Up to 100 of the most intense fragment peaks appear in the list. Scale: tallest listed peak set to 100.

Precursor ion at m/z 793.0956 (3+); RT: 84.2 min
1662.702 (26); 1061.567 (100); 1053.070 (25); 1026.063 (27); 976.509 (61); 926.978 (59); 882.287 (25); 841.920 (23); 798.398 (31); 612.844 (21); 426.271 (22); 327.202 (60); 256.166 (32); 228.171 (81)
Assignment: [Carbamidomethyl]-VVAVVGISPKPERPSYYTTEK
Confidence: 35%
Observed mass: 2376.265 Da
Labelled peaks: 798.40 is y13++, 841.92 is y14++ +S, 926.98 is y16++ +GI, 976.51 is y17++ +V, 1061.57 is y19++ +AV, 256.17 is b2 +[Carbamidomethyl]-VV, 327.20 is b3 +A, 426.27 is b4 +V, 228.17 is a2

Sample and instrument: The origin of the sample is Aquifex aeolicus. The sample: strain: VF5; material: cells; medium: SME mineral medium with H2/CO2 and thiosulfate; time: late exponential phase; extract: soluble fraction. Digested with trypsin. The fragmentation method was HCD, and the measurements were made on Q Exactive.